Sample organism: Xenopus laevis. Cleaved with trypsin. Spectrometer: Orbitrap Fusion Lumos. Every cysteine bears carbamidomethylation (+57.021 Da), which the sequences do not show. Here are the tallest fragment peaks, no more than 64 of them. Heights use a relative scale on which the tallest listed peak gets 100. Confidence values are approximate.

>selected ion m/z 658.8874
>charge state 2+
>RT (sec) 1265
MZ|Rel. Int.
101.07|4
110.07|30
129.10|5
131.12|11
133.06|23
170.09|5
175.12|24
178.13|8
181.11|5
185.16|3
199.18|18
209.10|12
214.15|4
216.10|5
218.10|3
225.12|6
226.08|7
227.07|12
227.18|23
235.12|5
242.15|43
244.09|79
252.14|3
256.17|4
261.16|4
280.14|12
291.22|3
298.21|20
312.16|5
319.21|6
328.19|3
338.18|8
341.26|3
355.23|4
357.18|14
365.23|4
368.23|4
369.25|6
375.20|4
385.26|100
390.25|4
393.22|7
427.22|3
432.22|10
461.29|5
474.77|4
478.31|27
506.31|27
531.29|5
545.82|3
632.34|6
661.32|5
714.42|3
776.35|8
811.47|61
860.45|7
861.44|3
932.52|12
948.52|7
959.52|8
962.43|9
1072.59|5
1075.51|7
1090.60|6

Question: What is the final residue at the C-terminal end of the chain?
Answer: R, that is, arginine.

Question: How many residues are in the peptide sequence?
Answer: It has 12 residues.

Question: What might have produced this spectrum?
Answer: ILAAHPTLDPLR 99%

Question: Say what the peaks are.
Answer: 110.07 -> imm(H); 175.12 -> y1+; 181.11 -> internal-AH-CO; 199.18 -> a2+; 209.10 -> internal-AH; 227.18 -> b2+; 235.12 -> internal-HP; 256.17 -> internal-LAA; 280.14 -> internal-AAH; 298.21 -> b3+; 341.26 -> a4+; 368.23 -> y3-NH3+; 369.25 -> b4+; 385.26 -> y3+; 393.22 -> internal-LAAH; 427.22 -> internal-PTLD; 474.77 -> y8++; 478.31 -> a5+; 506.31 -> b5+; 714.42 -> y6+; 811.47 -> y7+; 932.52 -> b9+; 948.52 -> y8+; 1072.59 -> y10-H2O+; 1090.60 -> y10+

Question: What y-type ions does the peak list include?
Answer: y1, y3, y6, y7, y8 and y10.

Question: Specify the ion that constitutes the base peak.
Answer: m/z 385.26: y3+, the last 3 residues (PLR), charge 1+.

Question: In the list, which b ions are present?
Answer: b2, b3, b4, b5 and b9.

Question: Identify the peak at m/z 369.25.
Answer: m/z 369.25 corresponds to b4+, i.e. the first 4 residues (ILAA), charge 1+.